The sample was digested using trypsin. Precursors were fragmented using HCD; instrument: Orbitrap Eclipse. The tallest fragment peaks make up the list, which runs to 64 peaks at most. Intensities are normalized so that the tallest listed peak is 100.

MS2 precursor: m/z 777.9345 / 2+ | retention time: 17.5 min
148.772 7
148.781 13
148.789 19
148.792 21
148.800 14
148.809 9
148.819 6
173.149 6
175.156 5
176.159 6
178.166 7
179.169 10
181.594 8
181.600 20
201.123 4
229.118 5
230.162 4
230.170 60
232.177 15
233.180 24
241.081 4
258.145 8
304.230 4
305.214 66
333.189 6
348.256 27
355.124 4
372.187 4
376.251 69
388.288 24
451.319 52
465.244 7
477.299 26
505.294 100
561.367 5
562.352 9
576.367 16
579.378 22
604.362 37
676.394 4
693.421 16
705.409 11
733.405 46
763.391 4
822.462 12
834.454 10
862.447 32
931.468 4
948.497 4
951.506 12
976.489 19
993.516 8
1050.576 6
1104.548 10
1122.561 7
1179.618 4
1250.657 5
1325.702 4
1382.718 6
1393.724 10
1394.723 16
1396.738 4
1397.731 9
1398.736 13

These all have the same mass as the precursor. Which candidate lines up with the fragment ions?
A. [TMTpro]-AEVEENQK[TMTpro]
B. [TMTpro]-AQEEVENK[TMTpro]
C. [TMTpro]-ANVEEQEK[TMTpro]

A

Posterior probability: 99%
Labelled peaks: y1 451.319, y2 579.378, y3 693.421, y4 822.462, y5 951.506, y6 1050.576, y7 1179.618, b1 376.251, b2 505.294, b3 604.362, b4 733.405, b5 862.447, b6 976.489, b7 1104.548, y2-H2O 561.367, y2-NH3 562.352, y3-NH3 676.394, a1 348.256, a2 477.299, a3 576.367, a4 705.409, a5 834.454, a6 948.497, internal EV-CO 201.123, internal EV 229.118, cleaved tag 305.214